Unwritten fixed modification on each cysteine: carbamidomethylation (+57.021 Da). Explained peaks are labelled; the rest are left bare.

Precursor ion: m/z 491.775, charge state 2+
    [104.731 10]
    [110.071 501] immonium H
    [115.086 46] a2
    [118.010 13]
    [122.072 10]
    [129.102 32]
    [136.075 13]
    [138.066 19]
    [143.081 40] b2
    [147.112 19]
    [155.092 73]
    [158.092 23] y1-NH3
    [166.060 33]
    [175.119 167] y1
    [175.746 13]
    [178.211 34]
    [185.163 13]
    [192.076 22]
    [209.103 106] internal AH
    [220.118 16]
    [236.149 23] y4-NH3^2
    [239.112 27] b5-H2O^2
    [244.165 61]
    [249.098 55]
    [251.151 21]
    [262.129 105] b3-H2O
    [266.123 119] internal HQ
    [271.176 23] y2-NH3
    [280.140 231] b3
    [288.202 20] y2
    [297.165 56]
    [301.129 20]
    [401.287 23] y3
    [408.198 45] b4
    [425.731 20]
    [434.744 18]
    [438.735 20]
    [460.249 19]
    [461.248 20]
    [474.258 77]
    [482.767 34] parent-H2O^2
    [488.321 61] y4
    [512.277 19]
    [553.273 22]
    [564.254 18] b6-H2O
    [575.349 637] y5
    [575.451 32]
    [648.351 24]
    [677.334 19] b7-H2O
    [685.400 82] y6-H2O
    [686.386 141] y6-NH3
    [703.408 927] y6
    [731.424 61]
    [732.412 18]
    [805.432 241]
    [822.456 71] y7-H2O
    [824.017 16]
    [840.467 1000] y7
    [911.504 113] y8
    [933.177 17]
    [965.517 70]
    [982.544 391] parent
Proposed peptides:
  AAHQSSLLR - near certain, 99%
PTMs: none; Explained intensity: 80%; Bond coverage: 8 of 8; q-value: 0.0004; Measured neutral mass: 981.535 Da; Order not shown by the fragments: none

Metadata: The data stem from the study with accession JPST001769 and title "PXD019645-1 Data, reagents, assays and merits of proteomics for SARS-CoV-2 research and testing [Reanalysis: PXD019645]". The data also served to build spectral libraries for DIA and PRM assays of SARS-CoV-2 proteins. The proteins had been digested by trypsin. The instrument in this experiment was Orbitrap Fusion Lumos.